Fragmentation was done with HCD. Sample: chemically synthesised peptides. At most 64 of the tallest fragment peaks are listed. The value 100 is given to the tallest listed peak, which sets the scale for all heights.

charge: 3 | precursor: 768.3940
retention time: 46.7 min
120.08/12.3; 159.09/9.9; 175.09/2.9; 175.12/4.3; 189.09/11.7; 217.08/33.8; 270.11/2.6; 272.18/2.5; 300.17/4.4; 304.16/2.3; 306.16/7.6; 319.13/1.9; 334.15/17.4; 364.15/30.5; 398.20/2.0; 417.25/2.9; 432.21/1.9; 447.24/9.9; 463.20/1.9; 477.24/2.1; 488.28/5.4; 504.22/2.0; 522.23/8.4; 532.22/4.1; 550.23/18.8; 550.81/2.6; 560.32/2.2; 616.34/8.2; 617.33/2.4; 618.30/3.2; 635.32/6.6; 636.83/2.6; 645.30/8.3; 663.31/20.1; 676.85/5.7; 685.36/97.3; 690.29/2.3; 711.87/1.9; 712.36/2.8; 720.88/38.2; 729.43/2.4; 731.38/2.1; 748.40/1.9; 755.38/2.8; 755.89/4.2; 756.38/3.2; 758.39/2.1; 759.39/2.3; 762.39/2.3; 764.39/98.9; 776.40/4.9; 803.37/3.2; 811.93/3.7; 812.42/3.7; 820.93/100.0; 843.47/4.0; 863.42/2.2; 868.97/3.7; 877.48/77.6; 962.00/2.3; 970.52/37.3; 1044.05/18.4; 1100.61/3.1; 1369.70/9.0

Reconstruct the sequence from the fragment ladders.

The precursor ion at m/z 768.3940 carries charge 3+, so its neutral mass is 2302.160 Da.

The y series is read from the C-terminus and starts from water plus a proton (19.018):
y1 175.12: +156.10 = R
y2 304.16: +129.04 = E
y3 417.25: +113.09 = L/I
y4 488.28: +71.03 = A
y5 616.34: +128.06 = Q
y6 729.43: +113.09 = L/I
y7 843.47: +114.04 = N
y9 1100.61: +257.14 = maybe E + K, or R + T; order not shown
y ion 1369.70: +269.09 = an unresolved gap
End of the y ladder to MH+: 933.47 = an unresolved gap

b ladder, read from the N-terminal end, beginning with a proton (1.007):
b2 217.08: +216.07 = maybe D + T, or E + S; order not shown
b3 364.15: +147.07 = F
b4 550.23: +186.08 = W
b5 663.31: +113.08 = L/I
b6 776.40: +113.09 = L/I
b7 863.42: +87.02 = S

Across the two ladders, b 863.42 to the complement of y 1369.70: 71.05 = A

The steps fix [216.07 Da]FWLLSA[269.09 Da][257.14 Da]NLQALER, where a mass stands for residues that they leave open. L stands for leucine or isoleucine, which have the same mass.

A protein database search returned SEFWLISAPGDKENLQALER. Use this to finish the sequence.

Gap 216.07 -> SE (216.075)
Gap 269.09 -> PGD (269.101)
Gap 257.14 -> KE (257.138)
Calculated mass 2302.159 Da; observed 2302.160 Da.

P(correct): 0.99
Ions assigned: 820.93 (y15++), 764.39 (y14++), 685.36 (y12++), 877.48 (y16++), 720.88 (y13++), 970.52 (y17++), 217.08 (b2), 364.15 (b3), 663.31 (b5), 550.23 (b4), 1044.05 (y18++), 334.15 (int FW), 120.08 (imm F), 189.09 (a2), 159.09 (imm W), 447.24 (int FWL), 1369.70 (y12), 522.23 (a4), 645.30 (b5-H2O), 616.34 (y5), 306.16 (int FW-CO), 635.32 (a5), 676.85 (y12-NH3++), 488.28 (y4), 776.40 (b6), 300.17 (int WL), 175.12 (y1), 755.89 (y14-NH3++), 532.22 (b4-H2O), 843.47 (y7), 812.42 (y15-NH3++), 811.93 (y15-H2O++), 1100.61 (y9), 417.25 (y3), 755.38 (y14-H2O++), 712.36 (y13-NH3++), 636.83 (y11++), 270.11 (int PGD), 550.81 (y9++), 272.18 (int WL-CO), 729.43 (y6), 962.00 (y17-NH3++), 304.16 (y2), 762.39 (prec-H2O+++), 560.32 (int FWLI), 863.42 (b7), 758.39 (b6-H2O), 398.20 (int PGDK), 463.20 (int EFW), 711.87 (y13-H2O++)